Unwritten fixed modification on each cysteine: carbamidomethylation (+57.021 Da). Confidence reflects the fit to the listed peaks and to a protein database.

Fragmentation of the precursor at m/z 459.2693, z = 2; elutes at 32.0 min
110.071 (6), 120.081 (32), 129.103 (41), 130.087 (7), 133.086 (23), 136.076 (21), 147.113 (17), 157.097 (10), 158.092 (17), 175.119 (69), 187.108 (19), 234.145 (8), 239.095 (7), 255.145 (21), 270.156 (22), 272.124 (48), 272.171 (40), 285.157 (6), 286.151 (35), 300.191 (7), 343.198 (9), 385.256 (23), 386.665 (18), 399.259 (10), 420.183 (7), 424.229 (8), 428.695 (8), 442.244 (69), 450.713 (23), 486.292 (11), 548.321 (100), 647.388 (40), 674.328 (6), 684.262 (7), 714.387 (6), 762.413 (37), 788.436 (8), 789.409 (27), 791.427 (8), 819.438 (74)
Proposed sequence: RNVYLPR
Confidence in the match: 99%
Error: -0.3 ppm
Intensity explained: 35%
Bond coverage: 5 of 6
Observed mass: 916.524 Da
What each peak is: {"175.119": "y1", "272.171": "y2", "385.256": "y3", "548.321": "y4", "647.388": "y5", "158.092": "y1-NH3", "255.145": "y2-NH3", "136.076": "immonium Y"}

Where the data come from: The sample comes from Homo sapiens. Cleavage enzyme: trypsin. The fragments were produced by HCD.